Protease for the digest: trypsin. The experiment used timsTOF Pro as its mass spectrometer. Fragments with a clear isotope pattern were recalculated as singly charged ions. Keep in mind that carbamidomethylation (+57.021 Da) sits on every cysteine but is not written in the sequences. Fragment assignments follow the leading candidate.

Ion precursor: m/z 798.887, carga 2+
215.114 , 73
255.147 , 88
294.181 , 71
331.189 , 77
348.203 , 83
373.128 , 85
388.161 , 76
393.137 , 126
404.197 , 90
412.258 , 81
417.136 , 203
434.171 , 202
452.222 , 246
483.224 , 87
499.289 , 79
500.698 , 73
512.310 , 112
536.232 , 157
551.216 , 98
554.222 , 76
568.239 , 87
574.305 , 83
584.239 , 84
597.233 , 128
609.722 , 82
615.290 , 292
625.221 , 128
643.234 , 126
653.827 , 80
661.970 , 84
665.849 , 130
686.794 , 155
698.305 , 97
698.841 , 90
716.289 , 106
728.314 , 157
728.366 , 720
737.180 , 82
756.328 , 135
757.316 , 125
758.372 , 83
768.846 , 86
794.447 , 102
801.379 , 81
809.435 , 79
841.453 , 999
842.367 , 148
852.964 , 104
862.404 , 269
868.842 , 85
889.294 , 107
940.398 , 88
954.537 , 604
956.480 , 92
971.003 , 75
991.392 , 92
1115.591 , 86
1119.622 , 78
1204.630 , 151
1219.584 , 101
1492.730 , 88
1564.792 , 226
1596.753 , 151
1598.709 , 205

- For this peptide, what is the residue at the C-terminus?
  Arginine, written R.

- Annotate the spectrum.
  m/z 841.453: y6
m/z 728.366: y5
m/z 954.537: y7
m/z 615.290: y4
m/z 452.222: y3
m/z 1596.753: precursor
m/z 1204.630: y9
m/z 625.221: b6-H2O
m/z 393.137: b4
m/z 643.234: b6

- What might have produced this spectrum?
  YGGDSYIILYNYR
ID confidence: confident

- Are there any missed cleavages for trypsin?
  There are none.

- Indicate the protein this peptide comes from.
  Gelsolin (Gsn, P13020), residues 467 to 479 (not unique: other genes encoding it, 1).